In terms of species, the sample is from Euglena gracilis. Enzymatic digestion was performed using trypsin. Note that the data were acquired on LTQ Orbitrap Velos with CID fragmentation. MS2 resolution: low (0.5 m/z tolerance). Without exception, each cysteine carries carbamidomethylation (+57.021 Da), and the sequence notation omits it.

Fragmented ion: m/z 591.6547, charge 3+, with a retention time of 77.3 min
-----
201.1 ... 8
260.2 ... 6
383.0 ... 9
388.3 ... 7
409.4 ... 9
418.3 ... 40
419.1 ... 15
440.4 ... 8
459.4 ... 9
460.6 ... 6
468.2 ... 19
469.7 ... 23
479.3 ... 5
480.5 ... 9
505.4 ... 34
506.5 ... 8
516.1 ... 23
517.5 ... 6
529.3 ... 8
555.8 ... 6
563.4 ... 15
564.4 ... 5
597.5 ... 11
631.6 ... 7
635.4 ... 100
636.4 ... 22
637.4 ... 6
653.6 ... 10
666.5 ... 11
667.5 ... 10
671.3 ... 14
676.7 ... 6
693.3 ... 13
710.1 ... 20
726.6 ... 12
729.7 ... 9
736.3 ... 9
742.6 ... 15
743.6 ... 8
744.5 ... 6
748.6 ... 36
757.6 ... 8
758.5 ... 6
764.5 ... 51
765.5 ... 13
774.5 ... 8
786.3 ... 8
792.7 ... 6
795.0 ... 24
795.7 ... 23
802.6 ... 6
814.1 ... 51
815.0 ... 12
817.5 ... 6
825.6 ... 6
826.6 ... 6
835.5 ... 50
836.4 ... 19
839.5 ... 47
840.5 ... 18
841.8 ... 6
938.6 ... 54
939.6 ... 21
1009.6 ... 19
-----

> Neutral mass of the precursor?
Neutral mass = 3 × (m/z − 1.00728) = 1771.942 Da.

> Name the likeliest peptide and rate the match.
{"AIGIIEELVAEGCSAIK": "almost certain, 99%"}

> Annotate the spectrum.
635.4 (y6) | 938.6 (b9) | 814.1 (b16^2) | 764.5 (y7) | 835.5 (y8) | 839.5 (b8) | 418.3 (y4) | 748.6 (b15-H2O^2) | 505.4 (b10^2) | 795.0 (y15^2) | 469.7 (b9^2) | 636.4 (y6 iso1) | 939.6 (b9 iso1) | 710.1 (y13^2) | 468.2 (y9^2 or b5) | 1009.6 (b10) | 836.4 (y8 iso1) | 840.5 (b8 iso1) | 419.1 (y4 iso1) | 765.5 (y7 iso1) | 597.5 (b6) | 653.6 (y12^2) | 409.4 (y8-H2O^2) | 757.6 (b15^2 or y14-H2O^2) | 440.4 (a5) | 817.5 (y8-H2O) | 260.2 (y2)

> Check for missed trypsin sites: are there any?
No.

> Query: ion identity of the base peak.
At m/z 635.4: y6, corresponding to the last 6 residues (GCSAIK), charge 1+.

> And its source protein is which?
Paraflagellar rod protein PR40 (O81156), residues 134 to 150.

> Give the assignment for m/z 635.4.
The ion y6 accounts for m/z 635.4: the last 6 residues (GCSAIK), charge 1+.